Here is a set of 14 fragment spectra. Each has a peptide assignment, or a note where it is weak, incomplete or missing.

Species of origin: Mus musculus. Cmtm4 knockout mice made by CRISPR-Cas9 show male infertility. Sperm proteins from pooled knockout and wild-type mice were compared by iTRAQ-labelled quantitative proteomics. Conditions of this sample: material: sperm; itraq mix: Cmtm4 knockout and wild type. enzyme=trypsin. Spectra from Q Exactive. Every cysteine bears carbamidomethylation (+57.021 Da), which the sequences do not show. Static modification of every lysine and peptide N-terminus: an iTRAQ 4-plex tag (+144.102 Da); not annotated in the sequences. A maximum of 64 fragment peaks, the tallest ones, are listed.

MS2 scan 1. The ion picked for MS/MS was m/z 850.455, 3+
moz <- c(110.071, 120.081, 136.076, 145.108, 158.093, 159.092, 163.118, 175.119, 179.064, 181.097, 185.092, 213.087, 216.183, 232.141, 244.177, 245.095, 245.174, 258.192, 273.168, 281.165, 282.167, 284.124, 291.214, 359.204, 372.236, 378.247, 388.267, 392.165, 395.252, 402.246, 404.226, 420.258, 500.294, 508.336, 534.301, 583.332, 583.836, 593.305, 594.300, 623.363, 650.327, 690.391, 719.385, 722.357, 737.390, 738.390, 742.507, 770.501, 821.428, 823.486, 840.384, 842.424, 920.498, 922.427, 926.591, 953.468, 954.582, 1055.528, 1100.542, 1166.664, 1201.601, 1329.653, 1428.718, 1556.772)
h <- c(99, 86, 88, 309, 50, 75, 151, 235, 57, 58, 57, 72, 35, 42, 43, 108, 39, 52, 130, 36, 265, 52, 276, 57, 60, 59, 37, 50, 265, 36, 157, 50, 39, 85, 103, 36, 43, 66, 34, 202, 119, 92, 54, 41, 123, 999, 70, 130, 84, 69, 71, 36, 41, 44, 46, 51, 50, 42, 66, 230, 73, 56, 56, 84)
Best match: RVVVTAPSPDAPM[Oxidation]FVMGVNEK at M+1 - 80%; alternatively RVVVTAPSPDAP[Oxidation]MFVMGVNEK at M+1 - 10%
From protein: Glyceraldehyde-3-phosphate dehydrogenase, testis-specific (Gapdhs, Q64467) | Position in protein: 221-241 | Protein's organism: Mus musculus
Fragment matches, assuming the first: 120.08 imm F, 145.11 intact tag, 291.21 y(1), 402.25 y(2)-H2O, 420.26 y(2), 534.30 y(3), 583.84 b(10)++, 690.39 y(5), 742.51 a(6), 770.50 b(6), 821.43 y(6), 920.50 y(7), 926.59 a(8), 954.58 b(8), 1166.66 b(10)

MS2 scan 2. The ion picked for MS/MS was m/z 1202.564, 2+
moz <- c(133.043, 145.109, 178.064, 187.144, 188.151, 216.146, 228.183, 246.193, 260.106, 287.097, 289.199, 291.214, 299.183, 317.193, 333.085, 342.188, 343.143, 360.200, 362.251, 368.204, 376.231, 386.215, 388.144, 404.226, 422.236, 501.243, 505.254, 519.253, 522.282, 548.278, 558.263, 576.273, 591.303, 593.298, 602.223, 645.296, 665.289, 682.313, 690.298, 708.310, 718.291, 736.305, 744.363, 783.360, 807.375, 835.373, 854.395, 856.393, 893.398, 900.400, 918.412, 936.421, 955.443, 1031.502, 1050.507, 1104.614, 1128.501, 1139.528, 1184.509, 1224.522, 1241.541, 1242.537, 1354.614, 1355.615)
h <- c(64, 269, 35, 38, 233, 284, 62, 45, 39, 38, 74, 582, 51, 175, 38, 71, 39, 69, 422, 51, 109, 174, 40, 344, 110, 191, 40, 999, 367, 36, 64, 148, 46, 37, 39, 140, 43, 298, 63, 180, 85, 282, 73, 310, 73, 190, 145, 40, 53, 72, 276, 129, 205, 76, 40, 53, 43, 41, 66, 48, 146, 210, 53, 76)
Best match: ATSN[Deamidated]GCVTIIGGGDTATCCAK at M+1 - 90%
Intensity explained: 85% | From protein: Phosphoglycerate kinase 2 (Pgk2, P09041) | Position in protein: 362-382 | Protein's organism: Mus musculus | Residues the ladder does not order: G12-D14
Fragment matches: 133.04 imm C(cam), 145.11 intact tag, 188.15 a(1), 216.15 b(1), 260.11 int CV, 287.10 int GGGD, 289.20 a(2), 291.21 y(1), 299.18 b(2)-H2O, 317.19 b(2), 333.09 int N[Deamidated]GC, 362.25 y(2), 376.23 a(3), 386.22 b(3)-H2O, 404.23 b(3), 501.24 b(4)-H2O, 505.25 y(3)-NH3, 519.25 b(4), 522.28 y(3), 548.28 a(5), 558.26 b(5)-H2O, 576.27 b(5), 665.29 y(4)-NH3, 682.31 y(4), 708.31 a(6), 718.29 b(6)-H2O, 736.31 b(6), 783.36 y(5), 807.38 a(7), 835.37 b(7), 854.40 y(6), 918.41 b(8)-H2O, 936.42 b(8), 955.44 y(7), 1031.50 b(9)-H2O, 1184.51 y(10), 1241.54 y(11), 1242.54 y(11) M+1, 1354.61 y(12), 1355.62 y(12) M+1

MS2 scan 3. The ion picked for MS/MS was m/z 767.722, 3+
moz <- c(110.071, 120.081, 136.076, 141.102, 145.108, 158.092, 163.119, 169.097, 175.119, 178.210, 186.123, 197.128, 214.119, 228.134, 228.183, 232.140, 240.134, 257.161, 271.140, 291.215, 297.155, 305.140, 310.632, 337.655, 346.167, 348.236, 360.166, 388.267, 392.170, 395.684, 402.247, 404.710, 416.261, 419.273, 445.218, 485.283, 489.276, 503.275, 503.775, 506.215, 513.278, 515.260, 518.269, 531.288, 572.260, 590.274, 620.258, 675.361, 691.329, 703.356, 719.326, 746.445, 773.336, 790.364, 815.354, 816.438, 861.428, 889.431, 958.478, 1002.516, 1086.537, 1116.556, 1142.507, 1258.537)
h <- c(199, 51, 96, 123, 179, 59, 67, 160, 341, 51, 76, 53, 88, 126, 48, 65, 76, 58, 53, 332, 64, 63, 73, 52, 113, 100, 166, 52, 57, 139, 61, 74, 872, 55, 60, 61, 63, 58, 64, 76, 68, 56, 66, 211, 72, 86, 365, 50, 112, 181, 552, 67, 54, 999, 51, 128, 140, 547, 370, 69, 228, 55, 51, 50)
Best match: SNCNVAVINVGAPAAGMN[Deamidated]AAVR - 98%
Intensity explained: 67% | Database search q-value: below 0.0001 | From protein: ATP-dependent 6-phosphofructokinase, platelet type (Pfkp, Q9WUA3) | Position in protein: 408-429 | Protein's organism: Mus musculus | Residues the ladder does not order: N2-C3, A14-M17, A19-V21
Fragment matches: 141.10 int AP-CO, 145.11 intact tag, 158.09 y(1)-NH3, 169.10 int AP, 175.12 y(1), 186.12 int NV-CO, 214.12 int NV, 228.13 int IN, 232.14 b(1), 240.13 int APA, 257.16 y(2)-NH3, 271.14 int NVG, 297.16 int GAPA, 416.26 y(4), 506.22 b(3), 515.26 y(11)++, 531.29 y(5), 620.26 b(4), 691.33 a(5), 719.33 b(5), 773.34 b(6)-NH3, 790.36 b(6), 861.43 y(9), 889.43 b(7), 958.48 y(10), 1002.52 b(8), 1086.54 y(12), 1116.56 b(9)

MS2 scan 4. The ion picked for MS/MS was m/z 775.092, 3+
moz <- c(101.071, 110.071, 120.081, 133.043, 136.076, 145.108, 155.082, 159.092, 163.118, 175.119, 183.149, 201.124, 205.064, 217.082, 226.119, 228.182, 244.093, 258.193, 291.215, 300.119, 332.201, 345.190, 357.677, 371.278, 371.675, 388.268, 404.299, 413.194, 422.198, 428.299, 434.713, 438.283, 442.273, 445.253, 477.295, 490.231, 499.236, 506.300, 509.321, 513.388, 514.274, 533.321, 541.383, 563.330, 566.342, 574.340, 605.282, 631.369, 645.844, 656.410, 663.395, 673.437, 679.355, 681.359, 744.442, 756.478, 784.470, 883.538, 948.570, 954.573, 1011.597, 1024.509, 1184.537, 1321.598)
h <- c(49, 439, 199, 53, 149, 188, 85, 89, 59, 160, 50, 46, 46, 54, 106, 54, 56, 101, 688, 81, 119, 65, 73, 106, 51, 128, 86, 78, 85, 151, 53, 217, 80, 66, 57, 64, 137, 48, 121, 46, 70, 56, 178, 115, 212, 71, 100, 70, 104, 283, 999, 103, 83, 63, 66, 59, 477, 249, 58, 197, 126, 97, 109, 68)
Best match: IIGLDQVAGM[Oxidation]SETALPGAFK at M+1 - 99%
Intensity explained: 60% | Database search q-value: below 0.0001 | From protein: Myosin-9 (Myh9, Q8VDD5) | Position in protein: 618-637 | Protein's organism: Mus musculus | Residues the ladder does not order: M10-E12, T13-L15
Fragment matches: 101.07 imm Q, 120.08 imm F, 145.11 intact tag, 155.08 int PG, 205.06 int GM[Oxidation], 217.08 int SE, 226.12 int PGA, 244.09 int DQ, 258.19 b(1), 291.22 y(1), 332.20 y(5)++, 371.28 b(2), 428.30 b(3), 438.28 y(2), 509.32 y(3), 513.39 a(4), 541.38 b(4), 566.34 y(4), 656.41 b(5), 663.40 y(5), 756.48 a(6), 784.47 b(6), 883.54 b(7), 948.57 y(8), 954.57 b(8), 1011.60 b(9)

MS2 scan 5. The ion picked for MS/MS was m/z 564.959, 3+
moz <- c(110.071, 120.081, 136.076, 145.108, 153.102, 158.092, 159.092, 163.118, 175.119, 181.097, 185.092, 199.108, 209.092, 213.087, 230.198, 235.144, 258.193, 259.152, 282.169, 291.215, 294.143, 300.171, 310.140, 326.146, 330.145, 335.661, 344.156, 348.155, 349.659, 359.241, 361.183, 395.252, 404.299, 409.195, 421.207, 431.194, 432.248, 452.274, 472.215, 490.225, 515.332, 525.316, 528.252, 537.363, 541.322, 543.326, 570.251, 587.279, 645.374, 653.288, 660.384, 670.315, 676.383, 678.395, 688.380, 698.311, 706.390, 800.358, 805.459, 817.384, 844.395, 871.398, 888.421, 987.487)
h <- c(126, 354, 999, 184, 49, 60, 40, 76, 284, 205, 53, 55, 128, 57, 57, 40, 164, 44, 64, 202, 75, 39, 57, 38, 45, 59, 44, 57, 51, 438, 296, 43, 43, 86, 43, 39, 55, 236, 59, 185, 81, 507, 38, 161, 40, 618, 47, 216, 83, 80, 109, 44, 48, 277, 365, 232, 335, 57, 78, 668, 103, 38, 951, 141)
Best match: ITPSYVAFT[Dehydrated]PEGER - 90%
Intensity explained: 79% | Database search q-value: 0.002 | From protein: Endoplasmic reticulum chaperone BiP (Hspa5, P20029) | Position in protein: 62-75 | Protein's organism: Mus musculus | Residues the ladder does not order: P3-S4, G12-E13
Fragment matches: 120.08 imm F, 136.08 imm Y, 145.11 intact tag, 158.09 y(1)-NH3, 175.12 y(1), 181.10 y(3)++, 185.09 int PS, 199.11 int TP, 230.20 a(1), 258.19 b(1), 294.14 y(5)++, 310.14 int T[Dehydrated]PE, 330.15 int PSY-H2O, 335.66 y(6)++, 344.16 y(3)-NH3, 348.16 int PSY, 359.24 b(2), 361.18 y(3), 409.20 y(7)++, 421.21 int SYVA, 472.22 y(4)-H2O, 490.23 y(4), 515.33 a(4), 525.32 b(4)-H2O, 543.33 b(4), 570.25 y(5)-NH3, 587.28 y(5), 653.29 y(6)-NH3, 670.32 y(6), 678.40 a(5), 688.38 b(5)-H2O, 706.39 b(5), 800.36 y(7)-NH3, 805.46 b(6), 817.38 y(7), 871.40 y(8)-NH3, 888.42 y(8), 987.49 y(9)

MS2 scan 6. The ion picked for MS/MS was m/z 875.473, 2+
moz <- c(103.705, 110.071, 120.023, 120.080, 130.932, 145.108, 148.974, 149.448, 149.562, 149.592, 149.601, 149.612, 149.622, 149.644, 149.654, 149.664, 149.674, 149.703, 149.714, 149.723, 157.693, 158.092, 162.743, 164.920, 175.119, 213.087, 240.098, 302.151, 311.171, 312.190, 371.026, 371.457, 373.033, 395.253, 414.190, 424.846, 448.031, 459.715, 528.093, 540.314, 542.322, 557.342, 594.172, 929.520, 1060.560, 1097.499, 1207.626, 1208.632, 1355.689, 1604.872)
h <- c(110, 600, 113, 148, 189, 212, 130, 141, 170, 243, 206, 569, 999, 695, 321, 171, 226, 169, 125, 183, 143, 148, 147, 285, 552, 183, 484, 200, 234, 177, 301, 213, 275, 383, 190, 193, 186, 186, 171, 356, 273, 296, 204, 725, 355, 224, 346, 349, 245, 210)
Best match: LHFFMPGFAPLTAR at M+1 - 85%
Intensity explained: 37% | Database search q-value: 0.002 | Residues the ladder does not order: L1-H2, P6-A9, P10-A13
Fragment matches: 110.07 imm H, 120.08 imm F, 145.11 intact tag, 158.09 y(1)-NH3, 175.12 y(1), 302.15 int PGF, 312.19 int PLT, 395.25 b(2), 540.31 y(5)-NH3, 542.32 b(3), 557.34 y(5), 929.52 y(9), 1060.56 y(10), 1207.63 y(11), 1208.63 y(11) M+1

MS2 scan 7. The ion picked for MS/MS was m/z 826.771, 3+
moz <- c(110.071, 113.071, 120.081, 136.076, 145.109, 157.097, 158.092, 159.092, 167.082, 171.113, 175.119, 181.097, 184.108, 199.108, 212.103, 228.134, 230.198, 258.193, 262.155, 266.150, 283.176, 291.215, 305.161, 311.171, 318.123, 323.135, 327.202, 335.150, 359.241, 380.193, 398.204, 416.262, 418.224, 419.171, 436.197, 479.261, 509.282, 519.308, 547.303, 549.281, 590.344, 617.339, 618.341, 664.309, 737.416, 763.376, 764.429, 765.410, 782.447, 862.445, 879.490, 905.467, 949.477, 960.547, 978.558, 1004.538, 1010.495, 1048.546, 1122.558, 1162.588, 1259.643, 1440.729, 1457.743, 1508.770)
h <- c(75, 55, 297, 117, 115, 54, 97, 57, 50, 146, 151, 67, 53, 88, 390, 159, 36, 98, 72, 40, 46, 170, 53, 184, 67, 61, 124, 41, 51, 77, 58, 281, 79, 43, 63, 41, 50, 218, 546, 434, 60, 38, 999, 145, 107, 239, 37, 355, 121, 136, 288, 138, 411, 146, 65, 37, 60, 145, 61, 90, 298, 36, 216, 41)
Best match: LTGMAFRVPTPNVSVVDLTCR at M+1 - 90%
Intensity explained: 73% | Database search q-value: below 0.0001 | Residues the ladder does not order: R7-V8, P9-T10
Fragment matches: 120.08 imm F, 145.11 intact tag, 158.09 y(1)-NH3, 171.11 int PT-CO, 175.12 y(1), 181.10 int PT-H2O, 184.11 int PN-CO, 199.11 int PT, 212.10 int PN, 230.20 a(1), 258.19 b(1), 311.17 int PNV, 318.12 y(2)-NH3, 335.15 y(2), 359.24 b(2), 398.20 int PNVS, 416.26 b(3), 419.17 y(3)-NH3, 436.20 y(3), 519.31 a(4), 547.30 b(4), 549.28 y(4), 590.34 a(5), 618.34 b(5), 664.31 y(5), 737.42 a(6), 763.38 y(6), 765.41 b(6), 862.45 y(7), 949.48 y(8), 1048.55 y(9), 1162.59 y(10), 1259.64 y(11), 1457.74 y(13)

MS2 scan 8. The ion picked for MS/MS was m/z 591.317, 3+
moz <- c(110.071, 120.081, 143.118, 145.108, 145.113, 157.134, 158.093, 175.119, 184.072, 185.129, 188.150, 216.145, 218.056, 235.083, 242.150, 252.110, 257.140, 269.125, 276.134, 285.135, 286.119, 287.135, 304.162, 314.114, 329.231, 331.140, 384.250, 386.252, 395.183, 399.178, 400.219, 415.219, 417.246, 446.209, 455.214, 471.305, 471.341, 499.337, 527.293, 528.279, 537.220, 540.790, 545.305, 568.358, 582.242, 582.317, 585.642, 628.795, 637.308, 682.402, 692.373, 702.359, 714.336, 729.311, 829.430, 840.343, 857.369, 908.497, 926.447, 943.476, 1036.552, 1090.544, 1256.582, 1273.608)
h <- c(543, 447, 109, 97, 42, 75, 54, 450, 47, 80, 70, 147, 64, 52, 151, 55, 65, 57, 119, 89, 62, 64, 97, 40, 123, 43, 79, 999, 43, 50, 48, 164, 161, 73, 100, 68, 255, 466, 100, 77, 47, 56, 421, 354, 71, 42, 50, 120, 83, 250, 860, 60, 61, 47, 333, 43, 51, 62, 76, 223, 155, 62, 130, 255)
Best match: ALGIS[Dehydrated]NFNHFQIER - 90%
Intensity explained: 84% | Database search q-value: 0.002 | From protein: Aldo-keto reductase family 1 member B7 (Akr1b7, P21300) | Position in protein: 156-169 | Protein's organism: Mus musculus | Residues the ladder does not order: none
Fragment matches: 110.07 imm H, 120.08 imm F, 145.11 intact tag, 158.09 y(1)-NH3, 175.12 y(1), 184.07 int S[Dehydrated]N, 188.15 a(1), 216.15 b(1), 242.15 int QI, 252.11 int NH, 257.14 int HF-CO, 276.13 int FQ, 285.14 int HF, 287.14 y(2)-NH3, 304.16 y(2), 329.23 b(2), 331.14 int S[Dehydrated]NF, 386.25 b(3), 399.18 int FNH, 400.22 y(3)-NH3, 415.22 y(6)++, 417.25 y(3), 471.34 a(4), 499.34 b(4), 527.29 y(4)-H2O, 528.28 y(4)-NH3, 540.79 b(9)++, 545.31 y(4), 568.36 b(5), 585.64 parent-NH3+++, 628.80 y(10)-NH3++, 637.31 y(10)++, 682.40 b(6), 692.37 y(5), 829.43 y(6), 926.45 y(7)-NH3, 943.48 y(7), 1090.54 y(8), 1256.58 y(10)-NH3, 1273.61 y(10)

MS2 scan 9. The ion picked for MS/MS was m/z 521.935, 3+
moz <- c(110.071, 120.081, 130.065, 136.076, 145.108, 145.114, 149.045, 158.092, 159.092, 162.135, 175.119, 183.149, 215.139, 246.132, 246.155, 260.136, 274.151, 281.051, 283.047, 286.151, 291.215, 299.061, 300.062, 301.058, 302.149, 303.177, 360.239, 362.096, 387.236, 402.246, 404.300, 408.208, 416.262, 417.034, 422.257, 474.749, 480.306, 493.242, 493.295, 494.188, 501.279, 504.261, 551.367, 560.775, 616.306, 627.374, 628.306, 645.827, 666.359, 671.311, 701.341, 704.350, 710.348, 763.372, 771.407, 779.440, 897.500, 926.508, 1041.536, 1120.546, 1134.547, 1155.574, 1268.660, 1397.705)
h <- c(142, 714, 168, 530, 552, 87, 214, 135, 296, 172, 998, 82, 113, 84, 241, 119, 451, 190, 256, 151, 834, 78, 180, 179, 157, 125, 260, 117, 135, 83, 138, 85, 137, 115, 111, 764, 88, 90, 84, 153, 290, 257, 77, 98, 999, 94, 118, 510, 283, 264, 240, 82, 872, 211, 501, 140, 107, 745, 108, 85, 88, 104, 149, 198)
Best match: ELNDFISYLQR and a sodium ion in place of a proton (+21.982 Da), position not fixed by the fragments - 90%
From protein: Protein disulfide-isomerase A3 (Pdia3, P27773) | Position in protein: 472-482 | Protein's organism: Mus musculus
Fragment matches: 120.08 imm F, 136.08 imm Y, 145.11 intact tag, 158.09 y(1)-NH3, 175.12 y(1), 246.16 a(1), 274.15 b(1), 286.15 y(2)-NH3, 303.18 y(2), 387.24 b(2), 416.26 y(3), 501.28 b(3), 645.83 y(10)++, 666.36 y(5), 779.44 y(6), 926.51 y(7)

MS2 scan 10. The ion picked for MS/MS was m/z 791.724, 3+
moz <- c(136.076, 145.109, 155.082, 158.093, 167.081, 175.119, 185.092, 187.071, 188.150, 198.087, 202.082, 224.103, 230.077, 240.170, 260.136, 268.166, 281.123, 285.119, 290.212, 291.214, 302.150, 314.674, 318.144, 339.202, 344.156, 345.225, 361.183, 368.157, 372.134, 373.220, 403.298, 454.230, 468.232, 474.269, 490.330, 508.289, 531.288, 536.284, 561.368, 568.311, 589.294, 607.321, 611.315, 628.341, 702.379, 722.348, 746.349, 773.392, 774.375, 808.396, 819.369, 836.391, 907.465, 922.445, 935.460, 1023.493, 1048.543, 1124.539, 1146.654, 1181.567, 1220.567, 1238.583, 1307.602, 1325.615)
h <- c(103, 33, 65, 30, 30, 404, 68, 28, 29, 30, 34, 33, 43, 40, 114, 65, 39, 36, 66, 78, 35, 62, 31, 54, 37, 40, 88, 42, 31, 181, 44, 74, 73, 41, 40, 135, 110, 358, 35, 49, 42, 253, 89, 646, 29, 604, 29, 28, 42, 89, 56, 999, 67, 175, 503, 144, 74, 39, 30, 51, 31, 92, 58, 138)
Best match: DLYAN[Deamidated]NVLSGGTTMYPGIADR - 98%
Intensity explained: 87% | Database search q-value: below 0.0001 | Residues the ladder does not order: M14-Y15, A19-D20
Fragment matches: 136.08 imm Y, 145.11 intact tag, 155.08 int PG, 158.09 y(1)-NH3, 175.12 y(1), 187.07 int AN[Deamidated], 202.08 int SGG, 230.08 int N[Deamidated]N, 260.14 b(1), 268.17 int PGI, 314.67 y(6)++, 318.14 int YPG, 339.20 int PGIA, 344.16 y(3)-NH3, 345.23 a(2), 361.18 y(3), 373.22 b(2), 454.23 int PGIAD, 474.27 y(4), 508.29 a(3), 531.29 y(5), 536.28 b(3), 607.32 b(4), 611.32 y(6)-NH3, 628.34 y(6), 722.35 b(5), 773.39 y(7)-H2O, 774.38 y(7)-NH3, 808.40 a(6), 819.37 b(6)-NH3, 836.39 b(6), 907.47 a(7), 922.45 y(8), 935.46 b(7), 1023.49 y(9), 1048.54 b(8), 1124.54 y(10), 1181.57 y(11), 1220.57 y(12)-H2O, 1238.58 y(12), 1307.60 y(13)-H2O, 1325.62 y(13)

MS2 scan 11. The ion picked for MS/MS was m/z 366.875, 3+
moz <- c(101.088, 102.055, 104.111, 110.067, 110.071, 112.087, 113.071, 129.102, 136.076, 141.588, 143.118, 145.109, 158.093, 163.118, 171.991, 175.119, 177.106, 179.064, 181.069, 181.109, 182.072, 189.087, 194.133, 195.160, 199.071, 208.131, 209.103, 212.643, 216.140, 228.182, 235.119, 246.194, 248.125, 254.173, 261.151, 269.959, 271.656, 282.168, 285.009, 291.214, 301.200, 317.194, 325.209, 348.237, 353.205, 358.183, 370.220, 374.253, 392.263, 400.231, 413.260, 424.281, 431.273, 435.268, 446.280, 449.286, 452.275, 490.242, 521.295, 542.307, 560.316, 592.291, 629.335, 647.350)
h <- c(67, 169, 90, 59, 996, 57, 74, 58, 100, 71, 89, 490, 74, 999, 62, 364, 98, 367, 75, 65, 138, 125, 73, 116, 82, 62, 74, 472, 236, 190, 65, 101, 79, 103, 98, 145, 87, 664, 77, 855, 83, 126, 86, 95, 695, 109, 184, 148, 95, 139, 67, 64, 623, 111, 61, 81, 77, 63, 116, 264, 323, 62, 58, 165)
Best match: not identified

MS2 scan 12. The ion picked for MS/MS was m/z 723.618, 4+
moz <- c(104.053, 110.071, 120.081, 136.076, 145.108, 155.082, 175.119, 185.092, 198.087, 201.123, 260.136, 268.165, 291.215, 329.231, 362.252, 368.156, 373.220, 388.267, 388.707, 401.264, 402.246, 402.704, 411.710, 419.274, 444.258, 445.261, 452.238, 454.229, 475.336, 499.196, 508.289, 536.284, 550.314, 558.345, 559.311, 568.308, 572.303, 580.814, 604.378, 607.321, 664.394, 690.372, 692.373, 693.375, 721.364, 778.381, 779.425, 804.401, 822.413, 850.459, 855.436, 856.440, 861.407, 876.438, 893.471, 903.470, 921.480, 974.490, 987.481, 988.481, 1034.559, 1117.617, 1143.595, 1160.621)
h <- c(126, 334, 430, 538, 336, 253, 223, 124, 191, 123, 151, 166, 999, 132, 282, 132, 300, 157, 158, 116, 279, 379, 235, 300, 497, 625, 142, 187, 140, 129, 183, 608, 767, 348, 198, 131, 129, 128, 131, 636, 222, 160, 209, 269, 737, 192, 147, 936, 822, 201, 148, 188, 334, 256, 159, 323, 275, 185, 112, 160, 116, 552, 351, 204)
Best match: DLYANTVLSGGTTMYPGIADR[Deamidated]MQK - 45%; alternatively DLYANTVLSGGTTMYPGLADR[Deamidated]MQK - 45%
Fragment matches, assuming the first: 104.05 imm M, 136.08 imm Y, 145.11 intact tag, 155.08 int PG, 201.12 int TV, 260.14 b(1), 268.17 int PGI, 291.22 y(1), 373.22 b(2), 401.26 y(2)-H2O, 402.25 y(2)-NH3, 419.27 y(2), 454.23 int PGIAD, 508.29 a(3), 536.28 b(3), 550.31 y(3), 572.30 y(9)-NH3++, 580.81 y(9)++, 607.32 b(4), 690.37 y(4)-NH3, 721.36 b(5), 804.40 b(6)-H2O, 822.41 b(6), 876.44 y(6)-NH3, 893.47 y(6), 903.47 b(7)-H2O, 921.48 b(7), 1034.56 b(8), 1143.60 y(9)-NH3, 1160.62 y(9)

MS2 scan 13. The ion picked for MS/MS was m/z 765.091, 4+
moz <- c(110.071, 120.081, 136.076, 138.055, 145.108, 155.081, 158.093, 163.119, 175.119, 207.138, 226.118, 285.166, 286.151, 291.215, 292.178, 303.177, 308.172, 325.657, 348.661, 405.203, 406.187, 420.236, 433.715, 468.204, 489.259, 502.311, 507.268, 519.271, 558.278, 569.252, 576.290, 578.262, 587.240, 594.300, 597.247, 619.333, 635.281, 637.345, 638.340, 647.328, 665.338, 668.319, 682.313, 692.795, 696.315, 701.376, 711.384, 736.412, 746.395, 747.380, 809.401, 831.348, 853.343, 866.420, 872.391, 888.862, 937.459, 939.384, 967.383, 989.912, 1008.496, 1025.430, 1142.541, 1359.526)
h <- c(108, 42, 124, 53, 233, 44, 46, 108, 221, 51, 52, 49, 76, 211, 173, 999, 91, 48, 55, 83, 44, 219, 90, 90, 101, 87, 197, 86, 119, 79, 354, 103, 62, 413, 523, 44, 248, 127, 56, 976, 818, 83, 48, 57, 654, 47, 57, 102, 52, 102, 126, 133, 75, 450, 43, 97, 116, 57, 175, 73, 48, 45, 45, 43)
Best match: YCEVLGAAATTDYNN[Deamidated]NHEGREEDQR - 85%; alternatively YCEVLGAAATTDYN[Deamidated]NNHEGREEDQR - 5%
Intensity explained: 48% | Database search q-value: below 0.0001 | From protein: Large proline-rich protein BAG6 (Bag6, Q9Z1R2) | Position in protein: 298-322 | Protein's organism: Mus musculus | Residues the ladder does not order: Y13-N14, H17-D23
Fragment matches, assuming the first: 110.07 imm H, 136.08 imm Y, 145.11 intact tag, 158.09 y(1)-NH3, 175.12 y(1), 285.17 y(2)-H2O, 286.15 y(2)-NH3, 303.18 y(2), 308.17 b(1), 468.20 b(2), 569.25 a(3), 578.26 y(9)++, 597.25 b(3), 635.28 y(10)++, 668.32 a(4), 692.80 y(11)++, 696.32 b(4), 809.40 b(5), 831.35 y(13)++, 866.42 b(6), 872.39 y(7)-NH3, 888.86 y(14)++, 937.46 b(7), 939.38 y(15)++, 989.91 y(16)++, 1008.50 b(8), 1025.43 y(17)++

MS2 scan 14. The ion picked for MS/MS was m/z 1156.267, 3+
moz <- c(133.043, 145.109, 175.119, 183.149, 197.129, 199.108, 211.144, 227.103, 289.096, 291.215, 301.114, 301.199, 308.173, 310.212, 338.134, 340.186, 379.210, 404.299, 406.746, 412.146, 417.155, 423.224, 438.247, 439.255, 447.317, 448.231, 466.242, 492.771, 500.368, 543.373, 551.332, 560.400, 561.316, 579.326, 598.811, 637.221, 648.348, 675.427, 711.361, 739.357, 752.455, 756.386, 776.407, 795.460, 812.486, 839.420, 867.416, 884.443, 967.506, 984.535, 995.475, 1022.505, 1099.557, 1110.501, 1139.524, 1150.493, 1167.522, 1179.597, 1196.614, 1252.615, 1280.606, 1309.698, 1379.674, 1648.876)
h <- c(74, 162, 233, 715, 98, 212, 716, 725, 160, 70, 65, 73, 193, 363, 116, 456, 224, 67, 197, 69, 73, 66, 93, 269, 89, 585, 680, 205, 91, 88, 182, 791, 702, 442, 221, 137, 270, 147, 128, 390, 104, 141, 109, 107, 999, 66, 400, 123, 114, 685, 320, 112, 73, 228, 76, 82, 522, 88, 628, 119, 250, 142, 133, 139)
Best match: YASICQQN[Deamidated]GIVPIVEPEILPDGDHDLKR at M+1 - 90%
Intensity explained: 91% | Residues the ladder does not order: P12-E15, P16-I18, G22-D23
Fragment matches: 133.04 imm C(cam), 145.11 intact tag, 175.12 y(1), 183.15 int PI-CO, 197.13 int VP, 199.11 int EP-CO, 211.14 int PI, 227.10 int EP, 289.10 int CQ, 301.11 int QN[Deamidated]G, 308.17 b(1), 310.21 int IVP, 340.19 int PEI, 379.21 b(2), 406.75 y(5)++, 417.16 int CQQ, 438.25 a(3), 439.26 int PIVE, 447.32 y(2), 448.23 b(3)-H2O, 466.24 b(3), 492.77 y(7)++, 543.37 y(3)-NH3, 551.33 a(4), 560.40 y(3), 561.32 b(4)-H2O, 579.33 b(4), 598.81 y(9)++, 637.22 int PDGDHD, 675.43 y(4), 711.36 a(5), 739.36 b(5), 795.46 y(5)-NH3, 812.49 y(5), 839.42 a(6), 867.42 b(6), 967.51 y(7)-NH3, 984.54 y(7), 995.48 b(7), 1099.56 y(8), 1110.50 b(8), 1139.52 a(9), 1150.49 b(9)-NH3, 1167.52 b(9), 1179.60 y(9)-NH3, 1196.61 y(9), 1252.62 a(10), 1280.61 b(10), 1309.70 y(10), 1379.67 b(11), 1648.88 y(13)